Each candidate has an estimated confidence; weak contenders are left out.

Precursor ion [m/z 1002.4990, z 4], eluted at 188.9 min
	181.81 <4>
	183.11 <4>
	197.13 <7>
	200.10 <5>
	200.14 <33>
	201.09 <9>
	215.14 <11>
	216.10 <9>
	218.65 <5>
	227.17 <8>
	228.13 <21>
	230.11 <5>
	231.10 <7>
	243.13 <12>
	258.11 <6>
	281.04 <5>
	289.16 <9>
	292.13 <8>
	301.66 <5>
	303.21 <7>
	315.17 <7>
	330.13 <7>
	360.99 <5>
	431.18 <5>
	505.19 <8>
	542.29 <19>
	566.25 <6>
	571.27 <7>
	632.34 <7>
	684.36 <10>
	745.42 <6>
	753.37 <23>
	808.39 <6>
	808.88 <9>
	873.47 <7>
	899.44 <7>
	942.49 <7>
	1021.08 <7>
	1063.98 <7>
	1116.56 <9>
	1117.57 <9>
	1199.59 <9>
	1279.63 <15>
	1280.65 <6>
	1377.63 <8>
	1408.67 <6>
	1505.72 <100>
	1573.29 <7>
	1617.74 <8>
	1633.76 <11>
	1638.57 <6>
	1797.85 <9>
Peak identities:
m/z 303.21: y2
m/z 632.34: y5
m/z 745.42: y6
m/z 873.47: y7
m/z 1116.56: y9
m/z 1279.63: y10
m/z 1408.67: y11
m/z 1505.72: y12
m/z 753.37: y12^2
m/z 1633.76: y13
m/z 228.13: b2
m/z 542.29: b5
m/z 942.49: b9
m/z 1199.59: b11
m/z 808.39: y13-H2O^2
m/z 808.88: y13-NH3^2
m/z 200.14: a2
m/z 197.13: internal-IT-H2O
m/z 200.10: internal-AQ
m/z 201.09: internal-AE
m/z 215.14: internal-IT
m/z 216.10: internal-TN
m/z 227.17: internal-II
m/z 230.11: internal-QE-CO
m/z 243.13: internal-EI
m/z 258.11: internal-QE
m/z 292.13: internal-YQ
m/z 315.17: internal-TNV
m/z 330.13: internal-AEE
m/z 431.18: internal-TAEE
m/z 505.19: internal-PEYD
m/z 1117.57: y9 M+1
What it could be: {"NITNVSEIAQELEIILTAEEYQPEYDQQLEEARK": "highly likely"}
Modifications: none | Chemical formula: C174H276N44O64 | Precursor error: -0.7 ppm | Intensity explained: 76% | Cleavages seen: 13 of 33 | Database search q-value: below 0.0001 | Species: Chlorobaculum tepidum | Residues whose order the peaks leave open: N1-I2, T3-V5, S6-A9, Q10-E11, L12-Y21, D26-Q27, E30-A32, R33-K34

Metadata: The sample material stems from Chlorobaculum tepidum TLS. Sample details: material: whole cell lysate; time: 40 hours post incubation. Proteins were cut into peptides with trypsin. Ion dissociation was performed by HCD.